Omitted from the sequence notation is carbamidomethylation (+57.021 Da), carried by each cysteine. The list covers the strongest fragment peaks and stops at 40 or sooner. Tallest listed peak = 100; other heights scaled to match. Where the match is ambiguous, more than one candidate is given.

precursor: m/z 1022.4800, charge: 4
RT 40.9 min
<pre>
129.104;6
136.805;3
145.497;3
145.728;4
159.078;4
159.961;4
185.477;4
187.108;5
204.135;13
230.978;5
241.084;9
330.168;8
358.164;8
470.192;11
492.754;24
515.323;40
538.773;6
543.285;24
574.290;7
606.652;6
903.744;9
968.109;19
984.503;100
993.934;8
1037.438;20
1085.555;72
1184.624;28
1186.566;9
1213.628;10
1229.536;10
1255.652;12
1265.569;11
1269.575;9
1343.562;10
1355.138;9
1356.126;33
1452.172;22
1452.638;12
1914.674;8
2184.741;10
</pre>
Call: [Acetyl]-KHEEVSQFKEEGDASEDSPLSSASSQAVTPDEQPTLGK [toss-up, 60%]
Measured neutral mass: 4085.891 Da
Assignments:
204.135 y2
515.323 y5
984.503 y9
492.754 y9 2+
1085.555 y10
543.285 y10 2+
1184.624 y11
1255.652 y12
1265.569 b23 2+
1452.172 b27 2+
129.104 y1-H2O
187.108 y2-NH3
159.078 AS internal
358.164 EEV internal
470.192 PDEQ internal

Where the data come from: Species of origin: Homo sapiens. enzyme=trypsin. Fragmentation | HCD.